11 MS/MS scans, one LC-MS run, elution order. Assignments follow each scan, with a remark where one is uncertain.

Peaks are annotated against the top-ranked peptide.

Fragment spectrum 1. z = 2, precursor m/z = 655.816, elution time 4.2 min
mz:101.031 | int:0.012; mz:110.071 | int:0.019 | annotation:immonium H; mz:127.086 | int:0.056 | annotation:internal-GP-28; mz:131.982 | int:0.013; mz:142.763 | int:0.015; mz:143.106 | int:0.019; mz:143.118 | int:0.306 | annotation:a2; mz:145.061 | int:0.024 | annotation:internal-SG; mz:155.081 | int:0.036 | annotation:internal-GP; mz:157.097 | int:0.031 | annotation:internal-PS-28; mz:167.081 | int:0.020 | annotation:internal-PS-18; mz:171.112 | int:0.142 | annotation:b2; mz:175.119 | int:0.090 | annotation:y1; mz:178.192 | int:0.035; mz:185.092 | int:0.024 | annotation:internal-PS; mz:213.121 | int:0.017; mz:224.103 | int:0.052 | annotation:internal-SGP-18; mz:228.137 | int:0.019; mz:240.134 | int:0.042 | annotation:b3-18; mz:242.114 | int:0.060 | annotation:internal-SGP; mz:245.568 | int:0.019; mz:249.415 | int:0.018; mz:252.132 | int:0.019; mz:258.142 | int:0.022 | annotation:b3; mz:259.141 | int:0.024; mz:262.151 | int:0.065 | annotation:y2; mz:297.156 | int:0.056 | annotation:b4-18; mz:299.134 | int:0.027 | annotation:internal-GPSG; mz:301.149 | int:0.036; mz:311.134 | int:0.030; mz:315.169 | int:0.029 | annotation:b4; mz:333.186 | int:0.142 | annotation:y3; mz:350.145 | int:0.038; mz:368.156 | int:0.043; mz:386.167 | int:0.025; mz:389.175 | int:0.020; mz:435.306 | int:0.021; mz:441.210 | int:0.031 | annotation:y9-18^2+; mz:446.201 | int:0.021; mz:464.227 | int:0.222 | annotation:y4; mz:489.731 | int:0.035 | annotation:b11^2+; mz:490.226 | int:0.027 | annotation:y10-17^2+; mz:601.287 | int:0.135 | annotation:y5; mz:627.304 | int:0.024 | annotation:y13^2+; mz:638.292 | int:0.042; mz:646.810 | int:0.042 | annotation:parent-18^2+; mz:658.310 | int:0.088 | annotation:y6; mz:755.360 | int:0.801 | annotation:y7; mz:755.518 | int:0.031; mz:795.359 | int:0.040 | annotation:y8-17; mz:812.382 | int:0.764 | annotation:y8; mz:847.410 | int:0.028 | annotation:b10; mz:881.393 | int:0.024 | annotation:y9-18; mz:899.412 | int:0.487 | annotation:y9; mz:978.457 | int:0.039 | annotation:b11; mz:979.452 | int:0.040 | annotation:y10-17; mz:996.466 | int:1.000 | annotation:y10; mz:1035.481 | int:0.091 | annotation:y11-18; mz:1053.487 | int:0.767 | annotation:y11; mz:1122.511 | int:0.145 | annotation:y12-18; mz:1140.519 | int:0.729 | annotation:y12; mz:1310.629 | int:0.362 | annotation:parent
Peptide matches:
- GLSGPSGPGHMASR [secure, 99%]
Molecular formula: C53H87N19O18S
Matched intensity: 93%
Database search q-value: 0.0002

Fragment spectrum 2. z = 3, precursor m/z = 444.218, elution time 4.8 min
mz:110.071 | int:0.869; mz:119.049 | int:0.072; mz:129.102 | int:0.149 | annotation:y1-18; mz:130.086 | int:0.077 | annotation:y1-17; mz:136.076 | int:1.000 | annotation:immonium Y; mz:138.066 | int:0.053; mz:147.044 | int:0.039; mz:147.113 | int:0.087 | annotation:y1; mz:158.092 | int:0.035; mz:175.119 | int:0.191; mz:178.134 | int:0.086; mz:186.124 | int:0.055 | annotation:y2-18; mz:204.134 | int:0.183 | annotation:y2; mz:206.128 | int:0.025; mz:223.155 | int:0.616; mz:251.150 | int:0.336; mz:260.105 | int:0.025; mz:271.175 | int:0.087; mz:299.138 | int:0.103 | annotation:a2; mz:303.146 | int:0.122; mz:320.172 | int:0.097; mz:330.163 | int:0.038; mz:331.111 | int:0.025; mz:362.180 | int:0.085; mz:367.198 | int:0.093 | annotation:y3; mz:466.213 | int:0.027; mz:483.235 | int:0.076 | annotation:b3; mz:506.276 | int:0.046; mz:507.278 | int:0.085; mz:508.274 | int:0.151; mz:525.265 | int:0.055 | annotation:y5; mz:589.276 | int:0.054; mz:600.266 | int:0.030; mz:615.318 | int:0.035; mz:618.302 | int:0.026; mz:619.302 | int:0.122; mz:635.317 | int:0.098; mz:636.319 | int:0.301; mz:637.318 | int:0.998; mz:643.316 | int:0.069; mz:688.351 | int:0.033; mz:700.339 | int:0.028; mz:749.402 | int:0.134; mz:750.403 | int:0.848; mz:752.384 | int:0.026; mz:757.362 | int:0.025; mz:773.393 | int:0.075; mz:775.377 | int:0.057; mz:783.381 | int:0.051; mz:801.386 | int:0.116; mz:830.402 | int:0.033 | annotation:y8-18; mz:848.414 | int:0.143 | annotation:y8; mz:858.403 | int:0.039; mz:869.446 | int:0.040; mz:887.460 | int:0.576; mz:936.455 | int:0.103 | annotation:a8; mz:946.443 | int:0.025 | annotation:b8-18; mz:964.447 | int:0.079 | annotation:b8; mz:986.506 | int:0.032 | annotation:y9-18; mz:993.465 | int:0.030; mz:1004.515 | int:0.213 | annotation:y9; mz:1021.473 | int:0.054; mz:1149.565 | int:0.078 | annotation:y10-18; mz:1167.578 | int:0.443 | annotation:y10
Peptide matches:
- YYRPPEGTYGK [secure, 99%]
Molecular formula: C62H87N15O18
Matched intensity: 30%
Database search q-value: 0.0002

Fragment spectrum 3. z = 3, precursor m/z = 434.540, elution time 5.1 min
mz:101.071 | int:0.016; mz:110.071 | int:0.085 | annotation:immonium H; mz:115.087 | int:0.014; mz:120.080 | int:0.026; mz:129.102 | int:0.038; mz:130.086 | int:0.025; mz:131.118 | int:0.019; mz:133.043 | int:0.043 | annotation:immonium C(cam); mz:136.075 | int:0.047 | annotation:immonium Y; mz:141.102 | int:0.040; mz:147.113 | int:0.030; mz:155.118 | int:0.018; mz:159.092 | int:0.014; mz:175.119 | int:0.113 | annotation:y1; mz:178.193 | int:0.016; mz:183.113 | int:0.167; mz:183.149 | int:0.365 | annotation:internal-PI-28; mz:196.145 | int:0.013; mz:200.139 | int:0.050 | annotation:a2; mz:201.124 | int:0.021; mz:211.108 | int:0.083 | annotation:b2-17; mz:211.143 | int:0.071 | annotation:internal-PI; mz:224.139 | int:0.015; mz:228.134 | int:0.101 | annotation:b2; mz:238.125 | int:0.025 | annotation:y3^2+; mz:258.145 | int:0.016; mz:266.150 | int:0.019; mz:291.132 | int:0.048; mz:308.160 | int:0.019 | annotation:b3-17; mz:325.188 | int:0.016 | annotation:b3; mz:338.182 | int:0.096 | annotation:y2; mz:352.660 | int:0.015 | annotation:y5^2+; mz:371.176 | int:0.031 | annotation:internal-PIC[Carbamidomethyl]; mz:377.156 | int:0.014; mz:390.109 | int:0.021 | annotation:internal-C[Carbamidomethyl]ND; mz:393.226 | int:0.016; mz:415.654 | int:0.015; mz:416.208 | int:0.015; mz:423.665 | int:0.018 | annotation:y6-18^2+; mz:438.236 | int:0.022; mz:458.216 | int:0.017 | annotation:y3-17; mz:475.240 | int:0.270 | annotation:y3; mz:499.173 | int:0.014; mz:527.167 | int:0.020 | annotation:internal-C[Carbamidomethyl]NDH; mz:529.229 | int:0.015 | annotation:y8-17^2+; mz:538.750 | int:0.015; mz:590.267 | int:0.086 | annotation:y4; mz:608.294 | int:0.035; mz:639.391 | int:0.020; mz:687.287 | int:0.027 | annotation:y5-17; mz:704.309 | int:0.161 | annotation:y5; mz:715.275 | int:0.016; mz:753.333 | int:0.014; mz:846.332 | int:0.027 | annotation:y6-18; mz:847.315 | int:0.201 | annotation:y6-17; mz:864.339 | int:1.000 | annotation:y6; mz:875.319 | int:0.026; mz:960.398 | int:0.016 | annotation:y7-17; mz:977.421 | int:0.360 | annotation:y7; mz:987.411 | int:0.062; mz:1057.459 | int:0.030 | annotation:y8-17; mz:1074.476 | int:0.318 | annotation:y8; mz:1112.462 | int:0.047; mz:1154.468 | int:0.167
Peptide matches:
- INPIC[Carbamidomethyl]NDHYR [secure, 99%]
Molecular formula: C55H84N18O17S
Matched intensity: 78%
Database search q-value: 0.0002

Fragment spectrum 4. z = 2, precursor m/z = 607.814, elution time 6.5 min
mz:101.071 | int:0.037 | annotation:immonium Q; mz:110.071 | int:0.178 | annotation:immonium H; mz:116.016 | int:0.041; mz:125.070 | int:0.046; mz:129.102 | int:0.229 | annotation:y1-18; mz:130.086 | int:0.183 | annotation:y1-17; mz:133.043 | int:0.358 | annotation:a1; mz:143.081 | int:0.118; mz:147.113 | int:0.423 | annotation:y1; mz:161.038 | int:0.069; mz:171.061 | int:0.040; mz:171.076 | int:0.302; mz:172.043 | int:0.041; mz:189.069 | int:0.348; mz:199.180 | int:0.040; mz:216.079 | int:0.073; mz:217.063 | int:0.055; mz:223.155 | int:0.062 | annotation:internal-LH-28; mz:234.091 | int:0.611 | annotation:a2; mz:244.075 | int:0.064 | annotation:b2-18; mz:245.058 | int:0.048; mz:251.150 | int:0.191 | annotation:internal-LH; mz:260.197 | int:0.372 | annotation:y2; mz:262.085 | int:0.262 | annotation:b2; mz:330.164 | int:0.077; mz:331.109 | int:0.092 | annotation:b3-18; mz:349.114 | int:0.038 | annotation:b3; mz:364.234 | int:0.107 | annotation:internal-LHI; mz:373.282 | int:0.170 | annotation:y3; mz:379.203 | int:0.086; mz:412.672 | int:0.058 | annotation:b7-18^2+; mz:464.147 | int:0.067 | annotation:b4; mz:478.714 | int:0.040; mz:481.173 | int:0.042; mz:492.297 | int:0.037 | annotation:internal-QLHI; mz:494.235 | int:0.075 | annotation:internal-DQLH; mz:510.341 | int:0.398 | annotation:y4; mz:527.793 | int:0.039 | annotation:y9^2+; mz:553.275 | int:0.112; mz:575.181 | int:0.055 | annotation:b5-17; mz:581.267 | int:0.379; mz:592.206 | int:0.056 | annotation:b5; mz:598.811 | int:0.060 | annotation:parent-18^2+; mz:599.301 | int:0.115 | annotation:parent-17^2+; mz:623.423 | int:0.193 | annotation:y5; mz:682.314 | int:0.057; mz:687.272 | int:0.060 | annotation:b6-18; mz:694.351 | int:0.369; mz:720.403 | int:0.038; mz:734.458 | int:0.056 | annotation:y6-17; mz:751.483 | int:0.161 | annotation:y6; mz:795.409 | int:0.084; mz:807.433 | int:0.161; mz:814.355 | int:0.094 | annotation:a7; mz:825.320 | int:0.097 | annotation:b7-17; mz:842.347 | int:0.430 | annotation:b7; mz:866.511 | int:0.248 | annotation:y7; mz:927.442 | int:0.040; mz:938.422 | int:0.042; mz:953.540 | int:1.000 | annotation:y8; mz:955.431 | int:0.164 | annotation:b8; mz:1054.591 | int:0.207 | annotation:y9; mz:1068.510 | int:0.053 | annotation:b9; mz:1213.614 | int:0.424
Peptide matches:
- C[Carbamidomethyl]TSDQLHILK [secure, 99%]
Molecular formula: C51H87N15O17S
Matched intensity: 69%
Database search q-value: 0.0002

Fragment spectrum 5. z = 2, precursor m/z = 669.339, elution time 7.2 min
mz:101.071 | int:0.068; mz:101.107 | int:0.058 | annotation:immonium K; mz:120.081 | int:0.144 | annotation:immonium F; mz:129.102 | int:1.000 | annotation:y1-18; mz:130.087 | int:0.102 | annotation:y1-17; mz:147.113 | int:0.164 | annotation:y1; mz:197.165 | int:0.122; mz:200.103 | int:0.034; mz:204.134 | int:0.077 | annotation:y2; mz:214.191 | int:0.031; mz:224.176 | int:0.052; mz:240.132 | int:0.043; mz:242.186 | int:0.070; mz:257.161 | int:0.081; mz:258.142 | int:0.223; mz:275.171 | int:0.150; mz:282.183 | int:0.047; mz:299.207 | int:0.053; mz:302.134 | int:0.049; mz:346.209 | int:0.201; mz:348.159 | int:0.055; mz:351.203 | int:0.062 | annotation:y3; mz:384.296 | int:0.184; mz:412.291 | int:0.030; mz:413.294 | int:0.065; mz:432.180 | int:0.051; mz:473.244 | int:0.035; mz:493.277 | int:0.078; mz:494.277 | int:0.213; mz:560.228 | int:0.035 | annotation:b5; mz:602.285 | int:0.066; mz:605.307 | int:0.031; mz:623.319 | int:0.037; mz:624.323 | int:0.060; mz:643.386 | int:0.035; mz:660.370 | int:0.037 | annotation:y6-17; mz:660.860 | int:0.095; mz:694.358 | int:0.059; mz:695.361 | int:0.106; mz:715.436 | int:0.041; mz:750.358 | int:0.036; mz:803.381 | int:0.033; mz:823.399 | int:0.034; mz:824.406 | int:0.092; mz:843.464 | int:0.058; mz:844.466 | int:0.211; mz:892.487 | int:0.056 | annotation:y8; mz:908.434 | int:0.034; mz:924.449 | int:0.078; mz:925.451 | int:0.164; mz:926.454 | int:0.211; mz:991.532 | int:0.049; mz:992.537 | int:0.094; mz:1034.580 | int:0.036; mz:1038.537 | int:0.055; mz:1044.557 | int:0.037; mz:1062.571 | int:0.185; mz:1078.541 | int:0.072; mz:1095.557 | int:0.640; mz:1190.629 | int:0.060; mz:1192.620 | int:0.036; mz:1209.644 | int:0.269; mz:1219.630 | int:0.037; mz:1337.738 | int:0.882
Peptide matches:
- SDDKNTVNLFGK [probable, 90%]
- RSVSHGSNHTQK [outside chance, 5%]
Molecular formula: C57H92N16O21
Matched intensity: 23%
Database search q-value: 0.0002

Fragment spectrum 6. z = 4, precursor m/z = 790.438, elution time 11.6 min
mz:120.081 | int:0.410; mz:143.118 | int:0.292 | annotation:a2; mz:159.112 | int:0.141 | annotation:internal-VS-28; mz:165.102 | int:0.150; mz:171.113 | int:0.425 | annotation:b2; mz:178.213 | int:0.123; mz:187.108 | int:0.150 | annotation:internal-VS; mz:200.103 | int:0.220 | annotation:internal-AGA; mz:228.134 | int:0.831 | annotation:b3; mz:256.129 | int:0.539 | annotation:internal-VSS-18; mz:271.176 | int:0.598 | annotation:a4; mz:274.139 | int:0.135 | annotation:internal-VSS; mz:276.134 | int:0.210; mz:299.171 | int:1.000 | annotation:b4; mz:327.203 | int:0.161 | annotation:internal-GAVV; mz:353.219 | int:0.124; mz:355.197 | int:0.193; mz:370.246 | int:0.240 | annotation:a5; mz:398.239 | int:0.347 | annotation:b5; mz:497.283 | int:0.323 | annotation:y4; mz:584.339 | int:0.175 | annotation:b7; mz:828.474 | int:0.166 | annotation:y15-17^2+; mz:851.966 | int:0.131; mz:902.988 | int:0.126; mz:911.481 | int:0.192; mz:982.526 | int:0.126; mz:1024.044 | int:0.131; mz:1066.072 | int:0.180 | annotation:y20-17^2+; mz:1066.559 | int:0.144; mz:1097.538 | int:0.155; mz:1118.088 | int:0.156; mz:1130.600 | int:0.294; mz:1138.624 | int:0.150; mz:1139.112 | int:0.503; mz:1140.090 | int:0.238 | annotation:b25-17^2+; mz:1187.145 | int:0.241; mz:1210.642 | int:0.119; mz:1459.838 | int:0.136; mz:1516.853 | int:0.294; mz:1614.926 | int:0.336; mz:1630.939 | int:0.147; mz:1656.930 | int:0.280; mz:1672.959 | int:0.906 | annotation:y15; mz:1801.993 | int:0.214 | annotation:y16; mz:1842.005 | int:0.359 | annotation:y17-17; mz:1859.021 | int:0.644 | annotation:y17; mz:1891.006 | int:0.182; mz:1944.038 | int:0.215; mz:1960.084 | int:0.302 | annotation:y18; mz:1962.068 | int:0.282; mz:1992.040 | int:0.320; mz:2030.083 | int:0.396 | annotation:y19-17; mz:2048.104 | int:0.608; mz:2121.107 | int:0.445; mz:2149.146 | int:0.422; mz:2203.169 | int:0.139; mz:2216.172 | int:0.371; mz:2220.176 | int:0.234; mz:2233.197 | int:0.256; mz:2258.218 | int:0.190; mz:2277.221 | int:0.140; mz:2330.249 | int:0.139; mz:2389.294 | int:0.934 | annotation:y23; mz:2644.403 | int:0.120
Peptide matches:
- VAGAVVSSVLGATSTGEGPGEVTIRPLRPPQR [probable, 90%]
Molecular formula: C136H232N42O44
Matched intensity: 53%
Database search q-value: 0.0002

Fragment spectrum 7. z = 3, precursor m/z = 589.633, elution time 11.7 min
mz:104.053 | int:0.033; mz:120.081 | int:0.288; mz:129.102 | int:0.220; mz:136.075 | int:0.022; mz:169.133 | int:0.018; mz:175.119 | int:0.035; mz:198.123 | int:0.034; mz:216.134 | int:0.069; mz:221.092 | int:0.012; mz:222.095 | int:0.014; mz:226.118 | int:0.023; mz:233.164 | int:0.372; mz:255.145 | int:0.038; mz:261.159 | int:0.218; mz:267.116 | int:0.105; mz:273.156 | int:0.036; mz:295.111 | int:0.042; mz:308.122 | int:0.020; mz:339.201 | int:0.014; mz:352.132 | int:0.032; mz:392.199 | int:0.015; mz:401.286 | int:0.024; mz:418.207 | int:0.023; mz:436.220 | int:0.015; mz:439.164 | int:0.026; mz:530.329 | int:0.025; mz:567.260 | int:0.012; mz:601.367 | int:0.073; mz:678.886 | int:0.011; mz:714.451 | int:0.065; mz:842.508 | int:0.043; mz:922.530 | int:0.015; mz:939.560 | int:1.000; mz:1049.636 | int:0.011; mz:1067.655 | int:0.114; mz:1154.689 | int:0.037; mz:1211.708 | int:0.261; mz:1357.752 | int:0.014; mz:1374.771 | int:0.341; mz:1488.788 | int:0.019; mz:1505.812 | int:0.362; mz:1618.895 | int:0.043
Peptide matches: none found

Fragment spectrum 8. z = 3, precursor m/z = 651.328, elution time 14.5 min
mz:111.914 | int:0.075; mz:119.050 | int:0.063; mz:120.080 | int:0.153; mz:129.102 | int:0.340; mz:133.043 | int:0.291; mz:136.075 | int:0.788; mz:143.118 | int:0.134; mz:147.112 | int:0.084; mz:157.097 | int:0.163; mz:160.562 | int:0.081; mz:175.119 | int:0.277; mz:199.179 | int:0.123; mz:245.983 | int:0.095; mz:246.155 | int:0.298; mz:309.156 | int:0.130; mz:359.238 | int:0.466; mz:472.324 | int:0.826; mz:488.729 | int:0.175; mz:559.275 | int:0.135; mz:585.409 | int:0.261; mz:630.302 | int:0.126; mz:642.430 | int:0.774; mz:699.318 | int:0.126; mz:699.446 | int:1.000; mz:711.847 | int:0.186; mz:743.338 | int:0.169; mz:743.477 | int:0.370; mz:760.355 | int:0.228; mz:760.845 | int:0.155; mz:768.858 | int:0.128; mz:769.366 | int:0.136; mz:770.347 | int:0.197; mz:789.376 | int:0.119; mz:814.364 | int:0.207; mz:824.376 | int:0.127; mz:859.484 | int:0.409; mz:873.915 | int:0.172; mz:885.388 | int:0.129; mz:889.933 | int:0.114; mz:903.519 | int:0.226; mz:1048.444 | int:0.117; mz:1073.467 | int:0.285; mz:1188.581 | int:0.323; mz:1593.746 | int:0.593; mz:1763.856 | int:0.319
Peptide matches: unidentified

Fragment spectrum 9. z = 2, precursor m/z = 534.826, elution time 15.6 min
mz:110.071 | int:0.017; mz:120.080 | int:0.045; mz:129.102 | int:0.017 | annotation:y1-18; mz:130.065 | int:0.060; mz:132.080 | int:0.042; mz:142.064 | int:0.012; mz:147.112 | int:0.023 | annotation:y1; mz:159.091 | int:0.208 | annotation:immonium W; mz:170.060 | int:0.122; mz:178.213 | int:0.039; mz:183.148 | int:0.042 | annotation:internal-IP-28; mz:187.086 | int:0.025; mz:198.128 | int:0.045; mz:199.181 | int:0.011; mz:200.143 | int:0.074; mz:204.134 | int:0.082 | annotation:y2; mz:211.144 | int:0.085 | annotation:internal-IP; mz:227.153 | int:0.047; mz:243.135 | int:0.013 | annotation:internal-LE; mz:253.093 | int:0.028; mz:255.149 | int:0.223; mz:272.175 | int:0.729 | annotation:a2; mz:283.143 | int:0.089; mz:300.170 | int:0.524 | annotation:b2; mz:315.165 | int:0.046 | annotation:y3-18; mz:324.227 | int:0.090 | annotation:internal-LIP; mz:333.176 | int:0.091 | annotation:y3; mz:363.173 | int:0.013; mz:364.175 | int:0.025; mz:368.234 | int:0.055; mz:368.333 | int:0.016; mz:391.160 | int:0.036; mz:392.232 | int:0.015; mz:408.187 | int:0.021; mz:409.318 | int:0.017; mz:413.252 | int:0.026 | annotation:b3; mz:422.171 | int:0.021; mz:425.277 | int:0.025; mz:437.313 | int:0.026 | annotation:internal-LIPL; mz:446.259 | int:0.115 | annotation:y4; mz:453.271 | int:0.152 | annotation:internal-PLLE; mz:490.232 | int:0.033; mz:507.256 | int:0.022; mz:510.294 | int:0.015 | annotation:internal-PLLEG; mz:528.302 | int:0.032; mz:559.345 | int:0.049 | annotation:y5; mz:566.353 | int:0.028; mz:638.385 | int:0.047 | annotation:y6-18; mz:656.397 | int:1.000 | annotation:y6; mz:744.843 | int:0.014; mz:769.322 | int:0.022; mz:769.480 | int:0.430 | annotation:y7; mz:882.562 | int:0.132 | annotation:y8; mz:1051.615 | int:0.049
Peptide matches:
- WLIPLLEGK [secure, 99%]
Molecular formula: C53H85N11O12
Matched intensity: 75%
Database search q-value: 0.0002

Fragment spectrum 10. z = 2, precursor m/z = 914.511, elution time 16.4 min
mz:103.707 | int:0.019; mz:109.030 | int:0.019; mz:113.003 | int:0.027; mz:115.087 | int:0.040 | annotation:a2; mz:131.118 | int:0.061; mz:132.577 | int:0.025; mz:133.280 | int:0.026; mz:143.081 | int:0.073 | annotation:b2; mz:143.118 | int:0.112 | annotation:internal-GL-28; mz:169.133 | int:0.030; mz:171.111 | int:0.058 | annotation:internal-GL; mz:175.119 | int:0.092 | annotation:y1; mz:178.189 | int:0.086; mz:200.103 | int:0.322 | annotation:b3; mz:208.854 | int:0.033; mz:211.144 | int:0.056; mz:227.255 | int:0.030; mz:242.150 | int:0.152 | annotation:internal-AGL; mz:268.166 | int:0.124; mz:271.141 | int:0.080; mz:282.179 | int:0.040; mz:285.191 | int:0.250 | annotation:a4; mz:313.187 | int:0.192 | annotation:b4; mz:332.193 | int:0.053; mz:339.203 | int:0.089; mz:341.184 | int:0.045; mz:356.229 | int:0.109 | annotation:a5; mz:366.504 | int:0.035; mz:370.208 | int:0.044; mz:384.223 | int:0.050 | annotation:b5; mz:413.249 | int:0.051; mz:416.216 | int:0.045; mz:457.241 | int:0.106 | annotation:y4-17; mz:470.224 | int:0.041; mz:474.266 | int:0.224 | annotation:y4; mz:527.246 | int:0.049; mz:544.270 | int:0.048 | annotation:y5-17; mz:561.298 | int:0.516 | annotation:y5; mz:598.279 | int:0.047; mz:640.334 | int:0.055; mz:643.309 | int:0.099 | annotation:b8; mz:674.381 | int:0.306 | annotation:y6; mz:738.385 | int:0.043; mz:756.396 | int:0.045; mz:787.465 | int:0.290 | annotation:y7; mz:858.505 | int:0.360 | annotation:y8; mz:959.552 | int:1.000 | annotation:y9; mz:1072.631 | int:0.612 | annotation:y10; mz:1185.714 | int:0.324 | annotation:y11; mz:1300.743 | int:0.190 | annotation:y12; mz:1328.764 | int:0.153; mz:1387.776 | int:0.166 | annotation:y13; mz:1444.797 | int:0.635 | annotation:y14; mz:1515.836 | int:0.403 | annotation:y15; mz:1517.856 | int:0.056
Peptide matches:
- AAGLAGSDLITALISPTTR [secure, 99%]
Molecular formula: C79H138N22O27
Matched intensity: 82%
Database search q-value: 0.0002

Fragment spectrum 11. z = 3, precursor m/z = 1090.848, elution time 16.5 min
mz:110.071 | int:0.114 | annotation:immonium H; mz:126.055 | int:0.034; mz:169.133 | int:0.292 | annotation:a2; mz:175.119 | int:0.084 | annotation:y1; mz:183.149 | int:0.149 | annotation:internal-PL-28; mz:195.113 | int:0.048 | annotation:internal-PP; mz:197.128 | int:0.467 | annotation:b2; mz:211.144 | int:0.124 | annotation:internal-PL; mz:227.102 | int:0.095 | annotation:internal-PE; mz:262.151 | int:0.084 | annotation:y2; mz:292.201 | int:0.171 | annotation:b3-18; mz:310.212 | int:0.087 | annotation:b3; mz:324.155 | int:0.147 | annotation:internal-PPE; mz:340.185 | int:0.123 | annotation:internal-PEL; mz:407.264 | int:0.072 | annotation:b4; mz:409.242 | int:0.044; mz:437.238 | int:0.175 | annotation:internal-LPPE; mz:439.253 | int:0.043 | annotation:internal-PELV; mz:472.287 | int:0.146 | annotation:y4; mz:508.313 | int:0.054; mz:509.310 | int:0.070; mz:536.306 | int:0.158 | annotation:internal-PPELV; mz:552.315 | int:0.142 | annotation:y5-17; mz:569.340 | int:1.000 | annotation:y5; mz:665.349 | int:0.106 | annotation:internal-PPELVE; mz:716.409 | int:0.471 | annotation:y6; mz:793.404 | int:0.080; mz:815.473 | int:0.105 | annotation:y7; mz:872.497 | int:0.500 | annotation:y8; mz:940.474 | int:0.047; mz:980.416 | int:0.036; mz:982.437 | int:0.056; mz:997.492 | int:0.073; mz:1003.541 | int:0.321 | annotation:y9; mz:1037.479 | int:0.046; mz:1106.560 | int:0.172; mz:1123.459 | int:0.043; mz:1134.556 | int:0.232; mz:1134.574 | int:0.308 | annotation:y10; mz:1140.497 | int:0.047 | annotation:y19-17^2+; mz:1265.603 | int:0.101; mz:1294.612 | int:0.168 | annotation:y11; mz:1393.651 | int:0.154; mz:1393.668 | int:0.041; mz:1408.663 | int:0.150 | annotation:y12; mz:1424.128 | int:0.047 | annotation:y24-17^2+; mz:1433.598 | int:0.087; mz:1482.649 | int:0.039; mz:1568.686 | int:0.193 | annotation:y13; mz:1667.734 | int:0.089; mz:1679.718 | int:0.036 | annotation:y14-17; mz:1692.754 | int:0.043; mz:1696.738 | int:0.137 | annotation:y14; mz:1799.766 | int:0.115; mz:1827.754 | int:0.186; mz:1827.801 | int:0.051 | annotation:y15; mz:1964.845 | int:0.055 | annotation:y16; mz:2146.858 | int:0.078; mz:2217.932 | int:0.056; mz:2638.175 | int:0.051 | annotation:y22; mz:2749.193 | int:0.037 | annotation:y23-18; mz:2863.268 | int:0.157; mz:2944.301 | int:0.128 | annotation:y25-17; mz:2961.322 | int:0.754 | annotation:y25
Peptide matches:
- VPLPPELVEQFGHMQC[Carbamidomethyl]NC[Carbamidomethyl]MMGVFPPISR [secure, 98%]
Molecular formula: C144H224N38O39S5
Matched intensity: 78%
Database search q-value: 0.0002

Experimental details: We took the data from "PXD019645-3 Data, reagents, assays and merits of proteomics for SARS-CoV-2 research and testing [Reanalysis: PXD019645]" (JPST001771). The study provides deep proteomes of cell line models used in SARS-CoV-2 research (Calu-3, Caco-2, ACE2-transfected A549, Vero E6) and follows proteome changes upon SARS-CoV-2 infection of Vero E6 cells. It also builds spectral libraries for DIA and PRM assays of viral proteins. Cell lysates digested, peptides fractionated into many fractions (possibly stable isotope labelled), analysed by LC-MS/MS on an Orbitrap Fusion Lumos; reanalysed with MaxQuant. Conditions of this sample: material: cells. Cleaved with trypsin. Instrument used: Orbitrap Fusion Lumos.